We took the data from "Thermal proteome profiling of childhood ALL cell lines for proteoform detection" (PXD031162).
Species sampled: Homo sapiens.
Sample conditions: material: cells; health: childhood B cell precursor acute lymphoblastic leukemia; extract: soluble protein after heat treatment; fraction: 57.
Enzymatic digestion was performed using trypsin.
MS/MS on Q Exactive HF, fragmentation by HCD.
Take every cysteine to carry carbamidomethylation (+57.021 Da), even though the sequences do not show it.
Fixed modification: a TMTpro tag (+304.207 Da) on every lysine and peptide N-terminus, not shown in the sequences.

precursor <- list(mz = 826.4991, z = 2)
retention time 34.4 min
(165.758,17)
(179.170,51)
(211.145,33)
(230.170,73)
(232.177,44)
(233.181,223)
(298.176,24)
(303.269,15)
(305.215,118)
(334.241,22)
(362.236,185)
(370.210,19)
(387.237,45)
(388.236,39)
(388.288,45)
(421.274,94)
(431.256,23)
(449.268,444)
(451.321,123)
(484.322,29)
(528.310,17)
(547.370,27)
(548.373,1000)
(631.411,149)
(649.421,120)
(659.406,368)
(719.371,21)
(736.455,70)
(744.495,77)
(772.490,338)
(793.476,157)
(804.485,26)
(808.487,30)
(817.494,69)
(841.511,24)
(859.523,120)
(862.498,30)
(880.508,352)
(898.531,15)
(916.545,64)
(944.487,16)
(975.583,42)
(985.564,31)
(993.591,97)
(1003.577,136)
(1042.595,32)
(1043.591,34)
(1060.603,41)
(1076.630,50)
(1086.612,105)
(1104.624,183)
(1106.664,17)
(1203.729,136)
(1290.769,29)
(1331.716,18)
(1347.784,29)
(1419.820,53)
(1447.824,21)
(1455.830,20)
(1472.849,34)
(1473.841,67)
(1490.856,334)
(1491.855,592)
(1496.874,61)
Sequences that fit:
  GSPLISGSTPK (firm, 99%)
Mass error: +2.1 ppm
Intensity explained: 71%
Bond coverage: 9 of 10
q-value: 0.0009
Species: Homo sapiens
Measured neutral mass: 1650.984 Da
Cleavage: one end was not made by the enzyme
Explained peaks:
- y(1), 451.321
- y(2), 548.373
- y(3), 649.421
- y(4), 736.455
- y(5), 793.476
- y(6), 880.508
- y(7), 993.591
- y(9), 1203.729
- y(10), 1290.769
- b(1), 362.236
- b(2), 449.268
- b(4), 659.406
- b(5), 772.490
- b(6), 859.523
- b(7), 916.545
- b(8), 1003.577
- b(9), 1104.624
- y(3)-H2O, 631.411
- y(5)-H2O^2+, 388.236
- y(6)-H2O, 862.498
- y(7)-H2O, 975.583
- b(2)-H2O, 431.256
- b(3)-H2O, 528.310
- b(6)-H2O, 841.511
- b(7)-H2O, 898.531
- b(8)-H2O, 985.564
- b(9)-H2O, 1086.612
- a(1), 334.241
- a(2), 421.274
- a(5), 744.495
- a(9), 1076.630
- precursor-H2O^2+, 817.494
- int PL, 211.145
- int SPL, 298.176
- tag ion, 305.215